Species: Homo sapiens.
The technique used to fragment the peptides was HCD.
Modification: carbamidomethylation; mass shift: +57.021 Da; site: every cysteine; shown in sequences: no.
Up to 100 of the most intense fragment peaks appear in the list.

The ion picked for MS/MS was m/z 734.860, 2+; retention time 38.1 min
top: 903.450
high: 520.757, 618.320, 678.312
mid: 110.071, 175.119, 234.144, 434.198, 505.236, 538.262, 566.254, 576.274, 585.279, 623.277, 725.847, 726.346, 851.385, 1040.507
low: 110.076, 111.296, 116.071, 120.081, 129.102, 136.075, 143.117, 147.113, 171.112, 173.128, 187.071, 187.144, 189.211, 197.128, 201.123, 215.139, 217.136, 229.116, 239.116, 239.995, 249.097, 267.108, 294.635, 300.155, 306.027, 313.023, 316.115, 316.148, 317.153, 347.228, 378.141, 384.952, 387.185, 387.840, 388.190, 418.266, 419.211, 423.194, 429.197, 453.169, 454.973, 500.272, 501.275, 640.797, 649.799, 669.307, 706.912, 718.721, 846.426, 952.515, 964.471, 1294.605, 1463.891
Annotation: immonium H at 110.071; a2 at 143.117; b2 at 171.112; y1 at 175.119; GE internal at 187.071; ID-CO internal at 201.123; ID internal at 229.116; EH-H2O internal at 249.097; EH internal at 267.108; b3 at 300.155; GEE internal at 316.115; b4 at 429.197; y4 at 434.198; GEEH internal at 453.169; y5 at 505.236; y10++ at 520.757; a5 at 538.262; b5 at 566.254; y11-H2O++ at 576.274; y11++ at 585.279; y6 at 618.320; b6 at 623.277; y12-H2O++ at 640.797; y12++ at 649.799; y13-H2O++ at 669.307; y13++ at 678.312; precursor-H2O++ at 725.847; precursor-NH3++ at 726.346; y8 at 846.426; b8 at 851.385; y9 at 903.450; b9 at 964.471; y10 at 1040.507
Hits:
#1 IGEEHGIDLAGSDR (strong)
Formula: C60H97N19O24
Monoisotopic mass: 1467.6954 Da
Share of listed intensity explained: 79%
Bond coverage: 10 of 13
From protein: Tubulin beta-1 chain (TUBB1, Q9H4B7)
Taxon: Homo sapiens
Neutral mass: 1467.705 Da